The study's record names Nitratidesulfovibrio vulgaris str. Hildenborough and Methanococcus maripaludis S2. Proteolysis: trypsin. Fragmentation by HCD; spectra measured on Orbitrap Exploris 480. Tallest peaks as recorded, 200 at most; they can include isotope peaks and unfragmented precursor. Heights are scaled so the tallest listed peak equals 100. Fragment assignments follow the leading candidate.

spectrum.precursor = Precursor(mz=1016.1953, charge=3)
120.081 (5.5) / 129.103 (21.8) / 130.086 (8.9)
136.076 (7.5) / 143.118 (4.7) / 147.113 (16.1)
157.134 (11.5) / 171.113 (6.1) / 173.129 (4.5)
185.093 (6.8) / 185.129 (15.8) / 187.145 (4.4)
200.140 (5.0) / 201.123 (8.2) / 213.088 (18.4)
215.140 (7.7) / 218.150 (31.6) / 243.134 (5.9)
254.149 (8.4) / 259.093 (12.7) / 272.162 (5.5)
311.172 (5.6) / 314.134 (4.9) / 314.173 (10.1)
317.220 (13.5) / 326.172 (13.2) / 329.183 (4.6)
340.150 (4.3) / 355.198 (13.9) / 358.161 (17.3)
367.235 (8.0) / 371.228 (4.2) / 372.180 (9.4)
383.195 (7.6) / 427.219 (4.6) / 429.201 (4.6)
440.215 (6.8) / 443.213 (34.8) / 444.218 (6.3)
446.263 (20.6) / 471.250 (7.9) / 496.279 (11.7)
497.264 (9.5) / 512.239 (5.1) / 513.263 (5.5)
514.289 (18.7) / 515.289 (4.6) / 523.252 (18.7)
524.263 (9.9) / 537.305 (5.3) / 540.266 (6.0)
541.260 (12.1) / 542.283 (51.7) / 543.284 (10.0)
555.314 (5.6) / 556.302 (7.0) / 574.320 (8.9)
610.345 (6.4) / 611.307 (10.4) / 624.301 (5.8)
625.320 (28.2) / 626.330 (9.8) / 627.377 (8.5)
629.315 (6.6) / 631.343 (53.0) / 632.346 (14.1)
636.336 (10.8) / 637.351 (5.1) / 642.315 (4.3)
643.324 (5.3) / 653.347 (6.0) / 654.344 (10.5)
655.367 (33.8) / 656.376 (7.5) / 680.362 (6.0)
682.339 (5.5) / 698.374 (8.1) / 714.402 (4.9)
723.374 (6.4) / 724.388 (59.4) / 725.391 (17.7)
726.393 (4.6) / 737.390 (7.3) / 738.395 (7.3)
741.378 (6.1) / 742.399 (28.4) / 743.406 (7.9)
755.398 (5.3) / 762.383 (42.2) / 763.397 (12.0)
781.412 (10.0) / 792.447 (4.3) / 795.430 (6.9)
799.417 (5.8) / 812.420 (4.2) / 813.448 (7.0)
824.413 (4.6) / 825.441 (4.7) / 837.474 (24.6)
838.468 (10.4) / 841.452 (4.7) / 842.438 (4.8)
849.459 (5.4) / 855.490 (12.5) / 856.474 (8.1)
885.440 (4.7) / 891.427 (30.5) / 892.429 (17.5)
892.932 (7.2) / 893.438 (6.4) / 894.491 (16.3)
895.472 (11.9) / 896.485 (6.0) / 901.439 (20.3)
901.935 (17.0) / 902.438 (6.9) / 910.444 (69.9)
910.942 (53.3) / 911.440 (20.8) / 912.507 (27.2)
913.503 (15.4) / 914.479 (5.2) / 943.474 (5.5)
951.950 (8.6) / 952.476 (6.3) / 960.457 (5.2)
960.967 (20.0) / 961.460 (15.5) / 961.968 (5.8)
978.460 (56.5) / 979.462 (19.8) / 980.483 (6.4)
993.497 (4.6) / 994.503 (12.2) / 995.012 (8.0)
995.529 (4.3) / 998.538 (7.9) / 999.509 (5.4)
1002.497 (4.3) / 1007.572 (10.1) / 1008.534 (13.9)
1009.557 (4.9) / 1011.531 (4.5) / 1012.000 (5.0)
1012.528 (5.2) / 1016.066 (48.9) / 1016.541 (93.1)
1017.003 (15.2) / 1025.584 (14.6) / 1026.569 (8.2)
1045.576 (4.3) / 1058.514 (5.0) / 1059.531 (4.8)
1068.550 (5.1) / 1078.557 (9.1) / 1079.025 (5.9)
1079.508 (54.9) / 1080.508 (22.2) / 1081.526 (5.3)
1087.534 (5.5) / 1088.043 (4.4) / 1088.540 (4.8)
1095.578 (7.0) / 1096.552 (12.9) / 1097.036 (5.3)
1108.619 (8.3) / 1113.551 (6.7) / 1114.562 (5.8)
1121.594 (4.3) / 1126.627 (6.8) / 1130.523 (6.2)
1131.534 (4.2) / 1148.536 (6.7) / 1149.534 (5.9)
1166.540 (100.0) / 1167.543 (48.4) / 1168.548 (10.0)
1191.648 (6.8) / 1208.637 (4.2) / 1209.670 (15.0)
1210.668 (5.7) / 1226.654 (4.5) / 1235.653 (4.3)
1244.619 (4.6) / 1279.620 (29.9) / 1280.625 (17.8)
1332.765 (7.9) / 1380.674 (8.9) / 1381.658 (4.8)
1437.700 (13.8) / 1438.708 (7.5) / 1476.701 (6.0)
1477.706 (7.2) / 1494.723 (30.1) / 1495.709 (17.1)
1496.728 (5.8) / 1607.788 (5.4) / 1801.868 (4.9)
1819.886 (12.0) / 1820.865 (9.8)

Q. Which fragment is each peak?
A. y1-H2O = 129.103; y1-NH3 = 130.086; int LG-CO = 143.118; y1 = 147.113; a2 = 157.134; int LG = 171.113; int PD-CO = 185.093; b2 = 185.129; int LT-CO = 187.145; y2-H2O = 200.140; y2-NH3 = 201.123; int PD = 213.088; int LT = 215.140; y2 = 218.150; int LE = 243.134; int GLT-H2O = 254.149; int EE = 259.093; int GLT = 272.162; int TPD = 314.134; b3 = 314.173; y3 = 317.220; int PDL = 326.172; int LGGT = 329.183; int EEV-H2O = 340.150; int EEV = 358.161; int LSLG = 371.228; int LEE = 372.180; int PDLG = 383.195; int TPDL = 427.219; int PDLGG = 440.215; b4 = 443.213; b4 isotope = 444.218; y4 = 446.263; int LEEV = 471.250; a5 = 514.289; a5 isotope = 515.289; int PDLGGT = 541.260; b5 = 542.283; b5 isotope = 543.284; y5 = 574.320; a6 = 627.377; y6 = 631.343; y6 isotope = 632.346; b6-H2O = 637.351; b6 = 655.367; b6 isotope = 656.376; a7 = 714.402; b7-H2O = 724.388; b7-H2O isotope = 725.391; b7-H2O 2nd isotope = 726.393; b7 = 742.399; b7 isotope = 743.406; y7 = 762.383; b8-H2O = 837.474; b8 = 855.490; y8 = 891.427; y8 isotope = 892.429; y8 2nd isotope = 893.438; b9-H2O = 894.491; y18-H2O^2+ = 901.439; y18-H2O^2+ isotope = 901.935; y18-H2O^2+ 2nd isotope = 902.438; y18^2+ = 910.444; y18^2+ isotope = 910.942; y18^2+ 2nd isotope = 911.440; b9 = 912.507; b9 isotope = 913.503; y9-H2O = 960.457; y19^2+ = 960.967; y19^2+ isotope = 961.460; y19^2+ 2nd isotope = 961.968; y9 = 978.460; y9 isotope = 979.462; y20-H2O^2+ = 1002.497; b10-H2O = 1007.572; b10 = 1025.584; y21-NH3^2+ = 1059.531; y10 = 1079.508; y10 isotope = 1080.508; y22-H2O^2+ = 1087.534; y22-H2O^2+ isotope = 1088.043; y22-H2O^2+ 2nd isotope = 1088.540; y22^2+ = 1096.552; b11-H2O = 1108.619; b11 = 1126.627; y11-H2O = 1148.536; y11-H2O isotope = 1149.534; y11 = 1166.540; y11 isotope = 1167.543; y11 2nd isotope = 1168.548; b12-H2O = 1209.670; b12-H2O isotope = 1210.668; y25-NH3^2+ = 1244.619; y12 = 1279.620; y12 isotope = 1280.625; y13 = 1380.674; y14 = 1437.700; y14 isotope = 1438.708; y15-H2O = 1476.701; y15-NH3 = 1477.706; y15 = 1494.723; y16 = 1607.788; y18-H2O = 1801.868; y18 = 1819.886

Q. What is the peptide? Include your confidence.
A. ALEEVLSLGLTTPDLGGTLSTSEMGQEVAK
Certainty: 99%
Runners-up: n/a

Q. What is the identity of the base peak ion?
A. m/z: 1166.540 | Ion: y11 | Description: the last 11 residues (STSEMGQEVAK), charge 1+

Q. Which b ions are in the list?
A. b2, b3, b4, b5, b6, b7, b8, b9, b10 and b11.

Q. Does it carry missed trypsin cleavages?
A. No, none.

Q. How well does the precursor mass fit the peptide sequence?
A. Calc. m/z 1016.1882, error +7.0 ppm.